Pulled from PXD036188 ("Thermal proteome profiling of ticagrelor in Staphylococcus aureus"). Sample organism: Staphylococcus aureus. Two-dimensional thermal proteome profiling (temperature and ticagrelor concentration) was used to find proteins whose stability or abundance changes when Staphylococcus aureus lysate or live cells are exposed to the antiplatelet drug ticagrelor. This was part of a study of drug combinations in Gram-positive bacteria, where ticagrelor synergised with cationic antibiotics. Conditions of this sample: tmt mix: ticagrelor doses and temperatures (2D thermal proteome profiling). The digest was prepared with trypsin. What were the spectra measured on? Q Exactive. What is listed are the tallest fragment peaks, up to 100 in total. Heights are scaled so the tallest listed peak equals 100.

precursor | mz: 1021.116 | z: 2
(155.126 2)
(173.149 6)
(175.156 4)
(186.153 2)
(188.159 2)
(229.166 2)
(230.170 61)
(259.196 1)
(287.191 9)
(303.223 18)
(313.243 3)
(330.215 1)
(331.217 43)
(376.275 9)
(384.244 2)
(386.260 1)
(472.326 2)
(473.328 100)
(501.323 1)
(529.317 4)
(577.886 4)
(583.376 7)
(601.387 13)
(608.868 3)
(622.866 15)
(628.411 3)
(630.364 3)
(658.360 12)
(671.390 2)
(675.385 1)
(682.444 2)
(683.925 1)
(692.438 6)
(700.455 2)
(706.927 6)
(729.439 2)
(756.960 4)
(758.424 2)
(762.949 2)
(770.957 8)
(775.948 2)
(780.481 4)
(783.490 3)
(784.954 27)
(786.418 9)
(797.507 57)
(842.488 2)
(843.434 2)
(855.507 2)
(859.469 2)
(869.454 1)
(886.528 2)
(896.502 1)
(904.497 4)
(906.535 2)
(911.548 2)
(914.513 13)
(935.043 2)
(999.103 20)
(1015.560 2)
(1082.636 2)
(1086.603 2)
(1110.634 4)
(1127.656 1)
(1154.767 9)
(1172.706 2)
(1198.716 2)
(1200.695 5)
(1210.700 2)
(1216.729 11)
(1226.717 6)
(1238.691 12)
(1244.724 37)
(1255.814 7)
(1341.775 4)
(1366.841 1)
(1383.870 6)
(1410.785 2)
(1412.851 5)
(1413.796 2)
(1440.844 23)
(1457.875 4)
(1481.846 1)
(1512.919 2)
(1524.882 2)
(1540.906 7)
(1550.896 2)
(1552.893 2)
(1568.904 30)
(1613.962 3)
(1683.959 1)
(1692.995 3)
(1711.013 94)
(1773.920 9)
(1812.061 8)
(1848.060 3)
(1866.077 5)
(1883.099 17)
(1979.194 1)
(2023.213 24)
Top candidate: [TMT6plex]-TPTEQTK[TMT6plex]PVQPK[TMT6plex] (firm, 99%)
PTMs: a TMT 6/10/11-plex tag on the N-terminus, a TMT 6/10/11-plex tag on K7 and a TMT 6/10/11-plex tag on K12; Molecular formula: C83[13C]12H160N19[15N]3O26; Calculated monoisotopic mass: 2040.2188 Da; Explained intensity: 75%; Cleavages seen: 11 of 11
Peak assignments:
ion	m/z
whole tag	230.17
a1	303.22
b1	331.22
y1	376.28
y2	473.33
a3	501.32
b3	529.32
y6^2	577.89
y3-H2O	583.38
y3	601.39
b7^2	622.87
y7^2	628.41
a4	630.36
b4	658.36
b8^2	671.39
y4-H2O	682.44
y8-NH3^2	683.93
y8^2	692.44
y4	700.46
y9^2	756.96
a5	758.42
b10-H2O^2	775.95
y5-NH3	780.48
b10^2	784.95
b5	786.42
y5	797.51
b6-H2O	869.45
internal-PTEQTK[TMT6plex]	914.51
y6	1154.77
a7	1216.73
b7-H2O	1226.72
b7	1244.72
y7	1255.81
b8	1341.78
y8-NH3	1366.84
y8	1383.87
a9	1412.85
b9	1440.84
y9	1512.92
a10	1540.91
b10-H2O	1550.90
b10	1568.90
y10	1613.96
y11-H2O	1693.00
y11	1711.01